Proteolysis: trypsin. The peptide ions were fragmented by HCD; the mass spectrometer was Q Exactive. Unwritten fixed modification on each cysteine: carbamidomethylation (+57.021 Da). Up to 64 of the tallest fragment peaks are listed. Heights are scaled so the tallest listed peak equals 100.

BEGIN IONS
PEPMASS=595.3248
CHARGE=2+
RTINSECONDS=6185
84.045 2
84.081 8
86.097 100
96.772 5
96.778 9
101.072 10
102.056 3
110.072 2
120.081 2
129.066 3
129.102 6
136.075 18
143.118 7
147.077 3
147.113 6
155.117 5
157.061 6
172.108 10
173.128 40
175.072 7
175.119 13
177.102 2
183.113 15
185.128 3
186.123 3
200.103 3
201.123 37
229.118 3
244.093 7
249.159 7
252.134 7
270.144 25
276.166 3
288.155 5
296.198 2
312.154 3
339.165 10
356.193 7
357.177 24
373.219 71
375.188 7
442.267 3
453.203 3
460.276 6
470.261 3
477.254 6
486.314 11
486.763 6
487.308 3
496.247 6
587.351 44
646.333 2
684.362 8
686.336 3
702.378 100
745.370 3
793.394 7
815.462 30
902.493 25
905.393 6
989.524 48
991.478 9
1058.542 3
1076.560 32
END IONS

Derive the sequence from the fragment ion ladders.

The precursor appears at m/z 595.3248 with charge 2+; its neutral mass is 1188.635 Da.

For the y series, read from the C-terminus and start from water plus a proton (19.018):
y1 175.119: +156.101 = R
y2 276.166: +101.047 = T
y3 373.219: +97.053 = P
y5 587.351: +214.132 = possibly L/I + T (order not shown)
y6 702.378: +115.027 = D
y7 815.462: +113.084 = L/I
y8 902.493: +87.031 = S
y9 989.524: +87.031 = S
y10 1076.560: +87.036 = S
The whole peptide (MH+) lies 113.08 above the last y ion, matching L/I

b series | from N-terminus | start H+ (1.007):
b2 201.123: +200.116 = possibly L/I + S, or T + V (order not shown)
b3 288.155: +87.032 = S
b4 375.188: +87.033 = S

Reading, N- to C-terminus: LSSSLD<214.132>PTR (unresolved stretches are given as masses). Leu and Ile weigh the same, so both are written L.

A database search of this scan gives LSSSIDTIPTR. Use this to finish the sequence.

- TI: calculated 214.132, observed 214.132
Total: 1188.635 Da calculated, 1188.635 Da from the precursor.

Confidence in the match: 99%
Marked peaks: y1+ (175.12); y2+ (276.17); y3+ (373.22); y5+ (587.35); y6+ (702.38); y7+ (815.46); y8+ (902.49); y9+ (989.52); y10+ (1076.56); b2+ (201.12); b3+ (288.16); b4+ (375.19); y3-NH3+ (356.19); y6-H2O+ (684.36); y10-H2O+ (1058.54); b2-H2O+ (183.11); b3-H2O+ (270.14); b4-H2O+ (357.18); b5-H2O+ (470.26); b7-H2O+ (686.34); a2+ (173.13); internal SS-CO (147.08); internal SS-H2O (157.06); internal SS (175.07); internal ID (229.12); immonium L/I (86.10)